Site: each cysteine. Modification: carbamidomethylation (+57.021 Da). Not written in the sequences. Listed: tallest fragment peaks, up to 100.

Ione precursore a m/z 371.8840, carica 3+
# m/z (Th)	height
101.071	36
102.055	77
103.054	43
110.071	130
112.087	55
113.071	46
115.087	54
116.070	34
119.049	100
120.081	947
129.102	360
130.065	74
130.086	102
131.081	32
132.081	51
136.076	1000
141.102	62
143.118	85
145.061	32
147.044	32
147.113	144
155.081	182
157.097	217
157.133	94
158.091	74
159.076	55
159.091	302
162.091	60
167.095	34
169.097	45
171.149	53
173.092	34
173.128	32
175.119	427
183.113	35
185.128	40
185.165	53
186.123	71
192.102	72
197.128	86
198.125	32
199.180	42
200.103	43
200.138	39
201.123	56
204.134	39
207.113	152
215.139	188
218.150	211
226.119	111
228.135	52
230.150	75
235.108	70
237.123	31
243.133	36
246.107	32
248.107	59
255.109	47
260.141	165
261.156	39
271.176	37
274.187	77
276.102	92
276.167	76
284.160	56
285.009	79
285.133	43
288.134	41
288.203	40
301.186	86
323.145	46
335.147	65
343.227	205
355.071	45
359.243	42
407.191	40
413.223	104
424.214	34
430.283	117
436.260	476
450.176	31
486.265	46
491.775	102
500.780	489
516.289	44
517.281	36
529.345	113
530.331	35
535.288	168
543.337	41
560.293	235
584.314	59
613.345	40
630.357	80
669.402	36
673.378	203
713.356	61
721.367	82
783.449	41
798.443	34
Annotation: 175.119 (y1 +R), 288.203 (y2 +L), 359.243 (y3 +A), 529.345 (y5 +VA), 343.227 (y6 2+ +R), 436.260 (y8 2+ +AD), 500.780 (y9 2+ +E), 243.133 (b2 +LE), 158.091 (y1-NH3), 271.176 (y2-NH3), 783.449 (y7-NH3), 491.775 (y9-H2O 2+), 215.139 (a2), 102.055 (immonium E), 112.087 (immonium R-NH3)
Interpretation: LEADRVAALR - very strong, 99%
PTMs: none
Formula: C47H84N16O15
Precursor mass error: -0.0 ppm
Bond coverage: 7 of 9
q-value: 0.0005
Organism: Equus caballus
Observed mass: 1112.630 Da

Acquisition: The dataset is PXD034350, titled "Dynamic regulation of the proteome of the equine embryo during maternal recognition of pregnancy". Sample origin: Equus caballus. The sample: material: embryo (conceptus). Digestion enzyme: trypsin. Instrument and fragmentation method: Q Exactive HF, HCD.